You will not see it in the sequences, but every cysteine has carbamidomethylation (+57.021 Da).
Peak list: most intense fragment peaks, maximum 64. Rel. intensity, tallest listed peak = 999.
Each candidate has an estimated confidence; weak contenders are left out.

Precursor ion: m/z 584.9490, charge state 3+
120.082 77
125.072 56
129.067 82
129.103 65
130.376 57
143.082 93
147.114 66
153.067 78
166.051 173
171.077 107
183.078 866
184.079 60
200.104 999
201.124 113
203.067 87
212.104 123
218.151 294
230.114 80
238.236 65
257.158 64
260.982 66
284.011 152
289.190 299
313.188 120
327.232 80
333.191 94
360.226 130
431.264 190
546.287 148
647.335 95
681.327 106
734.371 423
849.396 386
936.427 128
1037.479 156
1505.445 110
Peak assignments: 147.114 (y(1)+ +K) | 218.151 (y(2)+ +A) | 289.190 (y(3)+ +A) | 360.226 (y(4)+ +A) | 431.264 (y(5)+ +A) | 546.287 (y(6)+ +D) | 647.335 (y(7)+ +T) | 734.371 (y(8)+ +S) | 849.396 (y(9)+ +D) | 936.427 (y(10)+ +S) | 1037.479 (y(11)+ +T) | 200.104 (b(2)+ +AQ) | 313.188 (b(3)+ +L) | 129.103 (y(1)-H2O+) | 201.124 (y(2)-NH3+) | 183.078 (b(2)-NH3+) | 143.082 (internal-AA) | 203.067 (internal-SD) | 212.104 (internal-TQ-H2O) | 230.114 (internal-TQ) | 184.079 (b(2)-NH3+ iso1)
Candidate peptides:
1. AQLSSTQTSDSTDAAAAK: confident
Chemical formula: C69H117N21O32 | Precursor error: +4.5 ppm | Share of listed intensity explained: 78% | Bond coverage: 13 of 17 | Protein's organism: Homo sapiens | Residues the ladder does not order: A1-Q2, S4-Q7

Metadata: The material is from Homo sapiens. Fragmentation technique: HCD.